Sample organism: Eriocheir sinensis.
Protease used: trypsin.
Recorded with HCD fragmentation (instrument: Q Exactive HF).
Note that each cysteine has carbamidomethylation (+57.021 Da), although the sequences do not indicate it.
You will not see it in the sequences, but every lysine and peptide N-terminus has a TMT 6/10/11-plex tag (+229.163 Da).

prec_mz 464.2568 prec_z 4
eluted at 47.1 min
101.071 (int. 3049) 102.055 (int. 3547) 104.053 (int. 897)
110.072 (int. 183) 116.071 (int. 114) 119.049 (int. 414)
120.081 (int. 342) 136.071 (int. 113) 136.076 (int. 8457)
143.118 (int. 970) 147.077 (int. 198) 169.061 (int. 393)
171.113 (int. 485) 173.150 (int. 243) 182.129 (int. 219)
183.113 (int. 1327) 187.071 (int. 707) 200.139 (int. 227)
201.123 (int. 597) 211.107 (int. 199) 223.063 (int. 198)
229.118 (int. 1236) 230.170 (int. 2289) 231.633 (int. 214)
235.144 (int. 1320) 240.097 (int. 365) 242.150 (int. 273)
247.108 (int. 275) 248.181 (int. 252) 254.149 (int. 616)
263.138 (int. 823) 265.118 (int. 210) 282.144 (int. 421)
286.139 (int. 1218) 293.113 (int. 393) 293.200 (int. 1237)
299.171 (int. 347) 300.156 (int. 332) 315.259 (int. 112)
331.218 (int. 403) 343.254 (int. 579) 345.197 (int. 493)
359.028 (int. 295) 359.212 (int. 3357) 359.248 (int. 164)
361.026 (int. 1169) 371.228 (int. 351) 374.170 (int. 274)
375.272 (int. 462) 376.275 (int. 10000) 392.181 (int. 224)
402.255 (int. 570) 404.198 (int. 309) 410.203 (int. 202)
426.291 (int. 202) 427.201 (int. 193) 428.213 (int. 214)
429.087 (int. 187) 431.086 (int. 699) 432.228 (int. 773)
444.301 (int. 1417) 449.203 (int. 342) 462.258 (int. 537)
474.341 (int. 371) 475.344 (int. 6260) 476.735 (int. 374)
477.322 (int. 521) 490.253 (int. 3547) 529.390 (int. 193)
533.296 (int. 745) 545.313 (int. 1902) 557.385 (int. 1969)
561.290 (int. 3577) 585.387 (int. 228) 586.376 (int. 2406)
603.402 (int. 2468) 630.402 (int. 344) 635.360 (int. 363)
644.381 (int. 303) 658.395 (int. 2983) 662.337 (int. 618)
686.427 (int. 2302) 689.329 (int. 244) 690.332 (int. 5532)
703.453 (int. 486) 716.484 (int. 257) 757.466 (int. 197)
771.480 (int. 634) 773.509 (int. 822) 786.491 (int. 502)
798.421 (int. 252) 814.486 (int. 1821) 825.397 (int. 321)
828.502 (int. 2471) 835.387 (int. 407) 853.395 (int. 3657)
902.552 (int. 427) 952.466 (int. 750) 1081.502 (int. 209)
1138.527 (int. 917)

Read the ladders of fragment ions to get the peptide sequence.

A precursor at m/z 464.2568 with charge 4+ means a neutral mass of 1852.998 Da.

Beginning at water plus a proton (19.018), read the y ions from the C-terminus:
y1 376.275: +357.257 = K(+229.16)
y2 475.344: +99.069 = V
y3 603.402: +128.058 = Q
y4 716.484: +113.082 = L/I
y5 773.509: +57.025 = G
y6 902.552: +129.043 = E
MH+ exceeds the last y ion by 951.45, corresponding to an open gap

Here is the b series, read from the N-terminus and starting from a proton (1.007):
b1 359.212: +358.205 = E with the terminal +229.16
b2 490.253: +131.041 = M
b3 561.290: +71.037 = A
b4 690.332: +129.042 = E
b5 853.395: +163.063 = Y
b6 952.466: +99.071 = V
b7 1081.502: +129.036 = E
b8 1138.527: +57.025 = G

Peptide match EMAEYVEGIQVK; calc. mass 1853.001 Da. Caveat: nothing in these steps tells L from I.

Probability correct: 0.99
Annotation: 376.275 = y1, 475.344 = y2, 603.402 = y3, 716.484 = y4, 773.509 = y5, 902.552 = y6, 359.212 = b1, 490.253 = b2, 561.290 = b3, 690.332 = b4, 853.395 = b5, 952.466 = b6, 1081.502 = b7, 1138.527 = b8, 359.248 = y1-17, 586.376 = y3-17, 835.387 = b5-18, 331.218 = a1, 462.258 = a2, 533.296 = a3, 662.337 = a4, 825.397 = a5, 143.118 = internal GI-28, 169.061 = internal EG-18, 171.113 = internal GI, 187.071 = internal EG, 201.123 = internal VE-28, 211.107 = internal VE-18, 229.118 = internal VE, 235.144 = internal YV-28, 242.150 = internal IQ, 263.138 = internal YV, 265.118 = internal EY-28, 282.144 = internal EGI-18, 286.139 = internal VEG, 293.113 = internal EY, 299.171 = internal GIQ, 300.156 = internal EGI, 374.170 = internal EYV-18, 392.181 = internal EYV, 428.213 = internal EGIQ, 449.203 = internal YVEG, 101.071 = imm. Q, 102.055 = imm. E, 104.053 = imm. M, 136.076 = imm. Y, 230.170 = cleaved tag